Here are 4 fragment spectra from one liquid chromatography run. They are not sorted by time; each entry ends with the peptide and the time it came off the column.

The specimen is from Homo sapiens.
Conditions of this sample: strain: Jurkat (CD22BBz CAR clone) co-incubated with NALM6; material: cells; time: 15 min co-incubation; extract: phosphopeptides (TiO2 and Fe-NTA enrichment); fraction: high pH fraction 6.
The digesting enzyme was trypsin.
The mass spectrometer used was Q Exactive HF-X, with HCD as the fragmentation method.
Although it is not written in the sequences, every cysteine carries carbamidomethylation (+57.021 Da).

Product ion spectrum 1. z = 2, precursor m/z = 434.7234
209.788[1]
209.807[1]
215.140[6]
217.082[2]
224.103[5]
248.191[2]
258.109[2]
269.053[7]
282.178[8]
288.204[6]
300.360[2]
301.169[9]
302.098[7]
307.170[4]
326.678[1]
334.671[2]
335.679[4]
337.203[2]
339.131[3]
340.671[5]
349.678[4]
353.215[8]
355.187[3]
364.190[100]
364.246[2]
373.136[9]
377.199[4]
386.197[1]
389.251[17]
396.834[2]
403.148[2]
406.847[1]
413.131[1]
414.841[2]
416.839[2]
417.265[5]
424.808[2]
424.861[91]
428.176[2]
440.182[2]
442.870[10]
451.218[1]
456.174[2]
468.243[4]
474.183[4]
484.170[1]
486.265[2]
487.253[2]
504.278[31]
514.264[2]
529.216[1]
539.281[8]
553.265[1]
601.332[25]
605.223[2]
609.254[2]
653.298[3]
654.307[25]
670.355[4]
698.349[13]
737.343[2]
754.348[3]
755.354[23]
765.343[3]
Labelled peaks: y6 654.307; y7 755.354; y5 539.281; y2 282.178; y3 353.215; b2 215.140; y4 468.243; y7-H2O 737.343; y4-NH3 451.218
Rank 1: LTDADAMK(+4.03)
Chance of being right: 0.99
Elution time: 10.3 minutes

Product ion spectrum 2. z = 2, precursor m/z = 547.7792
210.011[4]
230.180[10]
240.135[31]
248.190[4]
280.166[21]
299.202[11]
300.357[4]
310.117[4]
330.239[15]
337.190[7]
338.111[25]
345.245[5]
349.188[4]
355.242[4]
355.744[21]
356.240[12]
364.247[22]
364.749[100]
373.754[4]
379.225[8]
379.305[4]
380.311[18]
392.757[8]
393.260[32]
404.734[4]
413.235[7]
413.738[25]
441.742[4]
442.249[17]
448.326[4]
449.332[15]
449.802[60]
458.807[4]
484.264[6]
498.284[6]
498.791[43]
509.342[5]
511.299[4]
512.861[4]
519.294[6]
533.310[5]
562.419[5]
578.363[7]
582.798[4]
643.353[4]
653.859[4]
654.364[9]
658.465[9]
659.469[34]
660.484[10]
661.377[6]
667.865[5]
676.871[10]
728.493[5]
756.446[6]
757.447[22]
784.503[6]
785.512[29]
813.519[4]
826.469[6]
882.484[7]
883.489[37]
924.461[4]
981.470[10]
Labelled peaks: parent-H3PO4++ 498.791; y8-H3PO4 883.489; y6-H3PO4 659.469; b3-H3PO4 240.135; y7-H3PO4++ 413.738; b3 338.111; y6 757.447; y3 380.311; y8-H3PO4++ 442.249; y4-H3PO4 449.332; y6-H3PO4++ 330.239; y8 981.470; y6++ 379.225; b4-H3PO4 337.190; y7-H3PO4 826.469; y5-H3PO4 562.419; a3 310.117
Rank 1: IGS(+79.97)PLS(+79.97)PK(+4.03)K(+4.03)
Chance of being right: 0.99
Elution time: 31.3 minutes

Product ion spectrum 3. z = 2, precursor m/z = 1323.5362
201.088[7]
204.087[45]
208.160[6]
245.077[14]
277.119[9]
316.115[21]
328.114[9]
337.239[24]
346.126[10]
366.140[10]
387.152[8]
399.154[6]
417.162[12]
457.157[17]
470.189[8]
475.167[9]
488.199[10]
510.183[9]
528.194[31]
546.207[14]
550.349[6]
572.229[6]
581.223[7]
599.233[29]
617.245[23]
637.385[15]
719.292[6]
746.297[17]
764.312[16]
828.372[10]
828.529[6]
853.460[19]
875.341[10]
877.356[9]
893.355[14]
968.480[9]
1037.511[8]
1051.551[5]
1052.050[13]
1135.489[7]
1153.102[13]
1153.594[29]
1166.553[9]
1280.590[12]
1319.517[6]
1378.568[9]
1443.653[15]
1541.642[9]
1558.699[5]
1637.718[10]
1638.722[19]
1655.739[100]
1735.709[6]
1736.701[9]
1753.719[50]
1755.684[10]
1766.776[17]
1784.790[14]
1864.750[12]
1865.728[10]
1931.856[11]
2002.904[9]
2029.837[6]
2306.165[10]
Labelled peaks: y15-H3PO4 1655.739; y15 1753.719; b5-H2O 528.194; b6-H2O 599.233; y3 337.239; b6 617.245; int. DEA 316.115; y8 853.460; b4-H2O 457.157; b7-H2O 746.297; b7 764.312; y13-H3PO4 1443.653; y6 637.385; b5 546.207; int. DE 245.077; y16-H3PO4 1784.790; b8 893.355; y16-H2O 1864.750; int. TDEA 417.162; y12-H3PO4 1280.590; y17-H3PO4 1931.856; b3 346.126; y15-H3PO4++ 828.372; b8-H2O 875.341; y16-NH3 1865.728; y11-H3PO4 1166.553; y18-H3PO4 2002.904; int. FE 277.119; y13 1541.642; y15-NH3 1736.701; y15++ 877.356; y12 1378.568; b3-H2O 328.114; y9 968.480; b4 475.167; y10-H3PO4 1037.511; int. DEAA 387.152; y10 1135.489; int. EA 201.088; y5 550.349; y17 2029.837; y15-H2O 1735.709; y14-H3PO4 1558.699
Rank 1: ETDEAAFEPDYNES(+79.97)DSESNVSVK(+4.03)
Chance of being right: 0.98
Elution time: 74.5 minutes

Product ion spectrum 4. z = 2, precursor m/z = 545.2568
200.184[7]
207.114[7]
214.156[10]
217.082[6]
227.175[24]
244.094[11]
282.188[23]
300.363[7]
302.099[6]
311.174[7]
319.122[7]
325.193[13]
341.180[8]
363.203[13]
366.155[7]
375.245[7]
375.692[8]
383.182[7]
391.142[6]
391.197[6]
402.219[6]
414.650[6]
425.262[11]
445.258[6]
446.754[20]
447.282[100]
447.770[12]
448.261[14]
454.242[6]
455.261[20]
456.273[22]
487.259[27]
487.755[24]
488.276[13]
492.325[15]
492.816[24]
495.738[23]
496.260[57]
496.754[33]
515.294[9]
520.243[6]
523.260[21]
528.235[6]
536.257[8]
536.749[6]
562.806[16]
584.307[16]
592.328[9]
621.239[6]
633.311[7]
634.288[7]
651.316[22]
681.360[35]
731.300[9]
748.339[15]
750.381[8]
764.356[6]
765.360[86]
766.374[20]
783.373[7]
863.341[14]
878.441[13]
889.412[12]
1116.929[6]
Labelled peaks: y7-H3PO4 765.360; parent-H3PO4++ 496.260; b2 227.175; y6-H3PO4 651.316; y5-H3PO4 523.260; y7 863.341; y8-H3PO4 878.441; y3 325.193; y6-H2O 731.300; parent-H2O++ 536.257; y7-H3PO4++ 383.182; parent-NH3++ 536.749; y4 454.242; y5 621.239
Rank 1: LLNQS(+79.97)EGSR(+6.02)
Chance of being right: 0.98
Elution time: 18.4 minutes